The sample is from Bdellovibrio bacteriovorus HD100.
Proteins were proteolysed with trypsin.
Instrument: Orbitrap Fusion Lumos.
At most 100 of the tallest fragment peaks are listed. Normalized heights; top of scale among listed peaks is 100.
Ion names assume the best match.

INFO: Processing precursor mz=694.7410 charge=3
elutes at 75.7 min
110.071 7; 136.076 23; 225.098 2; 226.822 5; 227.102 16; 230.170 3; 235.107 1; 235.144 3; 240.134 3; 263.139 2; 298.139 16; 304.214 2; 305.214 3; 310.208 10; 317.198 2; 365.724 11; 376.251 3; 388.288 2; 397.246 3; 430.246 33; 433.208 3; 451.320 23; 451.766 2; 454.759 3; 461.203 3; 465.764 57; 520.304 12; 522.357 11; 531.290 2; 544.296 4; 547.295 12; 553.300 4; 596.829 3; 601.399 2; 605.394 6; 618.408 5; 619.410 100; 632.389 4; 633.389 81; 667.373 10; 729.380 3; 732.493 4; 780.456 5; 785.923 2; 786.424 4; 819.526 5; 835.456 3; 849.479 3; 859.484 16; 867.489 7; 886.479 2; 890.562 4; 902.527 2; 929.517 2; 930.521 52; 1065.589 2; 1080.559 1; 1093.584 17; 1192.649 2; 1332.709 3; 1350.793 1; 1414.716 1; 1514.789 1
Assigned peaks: y1 at 451.32, y2 at 522.36, y3 at 619.41, y3²⁺ at 310.21, y4 at 732.49, y5 at 819.53, y6 at 890.56, b1 at 376.25, b3 at 520.30, b4 at 633.39, b6 at 859.48, b7 at 930.52, b8 at 1093.58, b9 at 1192.65, y3-H2O at 601.40, b11-H2O at 1332.71, a4 at 605.39, a7 at 902.53, a8 at 1065.59, PE internal at 227.10, AY internal at 235.11, YV-CO internal at 235.14, YV internal at 263.14, PEA internal at 298.14, PEAY internal at 461.20, imm. Y at 136.08, intact tag at 305.21
Sequence: [+304.2071]-ASGLPEAYVASLPAK[+304.2071] (confidence 0.99)
Modified residues: a TMTpro tag on the N-terminus and a TMTpro tag on K15
Chemical formula: C83[13C]14H158N18[15N]4O27
Precursor mass error: -0.3 ppm
Matched intensity: 66%
Bond coverage: 12 of 14
Organism: Bdellovibrio bacteriovorus
Neutral mass: 2081.201 Da
Another precursor seems to contribute: [+304.2071]-SGAFISHTVLYTLGDDADRK[+304.2071] (4+), giving b4 at 667.37, b5 at 780.46, b6 at 867.49, y7 at 1080.56